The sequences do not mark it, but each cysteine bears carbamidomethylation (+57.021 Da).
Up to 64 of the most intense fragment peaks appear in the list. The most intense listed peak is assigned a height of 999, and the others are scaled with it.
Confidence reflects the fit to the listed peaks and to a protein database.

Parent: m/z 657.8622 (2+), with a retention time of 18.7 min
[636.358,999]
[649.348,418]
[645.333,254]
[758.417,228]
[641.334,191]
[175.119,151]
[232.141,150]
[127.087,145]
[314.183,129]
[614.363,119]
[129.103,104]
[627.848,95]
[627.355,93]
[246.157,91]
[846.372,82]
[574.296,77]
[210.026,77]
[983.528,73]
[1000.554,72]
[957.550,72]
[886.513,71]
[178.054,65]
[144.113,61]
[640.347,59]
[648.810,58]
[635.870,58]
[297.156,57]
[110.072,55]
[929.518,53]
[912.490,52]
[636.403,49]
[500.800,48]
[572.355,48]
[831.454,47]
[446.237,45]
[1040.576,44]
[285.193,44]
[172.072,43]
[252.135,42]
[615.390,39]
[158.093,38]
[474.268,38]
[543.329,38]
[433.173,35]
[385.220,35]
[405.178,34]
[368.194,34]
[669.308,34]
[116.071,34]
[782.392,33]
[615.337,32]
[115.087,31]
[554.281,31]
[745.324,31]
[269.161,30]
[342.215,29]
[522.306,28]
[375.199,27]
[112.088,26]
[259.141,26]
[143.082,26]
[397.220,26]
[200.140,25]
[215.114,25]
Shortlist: {"(carb)-VGDRIKEIEGR": 0.65, "none of these": 0.35}
Observed mass: 1313.710 Da
Peaks accounted for: {"imm. R-NH3": 112.088, "a1": 115.087, "b1": 143.082, "y1-NH3": 158.093, "y1": 175.119, "y2-NH3": 215.114, "y2": 232.141, "y4": 474.268, "y8²⁺": 500.800, "precursor-NH3²⁺": 649.348}

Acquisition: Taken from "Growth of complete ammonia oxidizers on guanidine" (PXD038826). Species sampled: Candidatus Nitrospira inopinata. Protease used: trypsin. Spectra from Q Exactive HF, fragmentation method HCD.